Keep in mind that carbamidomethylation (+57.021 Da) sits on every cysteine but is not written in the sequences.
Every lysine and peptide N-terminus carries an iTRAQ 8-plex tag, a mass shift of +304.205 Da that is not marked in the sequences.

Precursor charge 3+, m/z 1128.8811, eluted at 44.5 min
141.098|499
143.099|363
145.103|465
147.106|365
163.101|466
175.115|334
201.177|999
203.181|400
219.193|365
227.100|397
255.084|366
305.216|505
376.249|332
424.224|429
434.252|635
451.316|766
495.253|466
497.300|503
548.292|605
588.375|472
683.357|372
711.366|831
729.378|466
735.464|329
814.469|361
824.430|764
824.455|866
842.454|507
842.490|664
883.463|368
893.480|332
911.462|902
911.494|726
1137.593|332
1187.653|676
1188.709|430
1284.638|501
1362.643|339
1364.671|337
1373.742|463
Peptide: ENYISPEFLEEQVEADPINQFHK 90%
PTMs: only the fixed ones
Molecular formula: C139[13C]14H230N36[15N]2O48
Precursor mass error: -27.2 ppm
Matched intensity: 35%
Backbone bonds with an ion: 10 of 22
Protein: NAD(P)H-hydrate epimerase (Ahy_A08g038486, A0A445BTK6)
Taxon: Arachis hypogaea
Order not shown by the fragments: P6-E7, L9-E14, A15-F21
Explained peaks: b1 434.25; y1 451.32; b2 548.29; y2 588.38; a3 683.36; b3 711.37; b4 824.46; b5-H2O 893.48; b5 911.46; b7 1137.59; b8 1284.64; y9 1373.74

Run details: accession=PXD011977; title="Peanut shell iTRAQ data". The sample material stems from Arachis hypogaea. Experimental condition: run type: fraction series; material: shell; extract: high-pH reversed-phase peptide fraction; itraq channels: mixed treatment conditions. Cleavage enzyme: trypsin. Data were collected on TripleTOF 5600.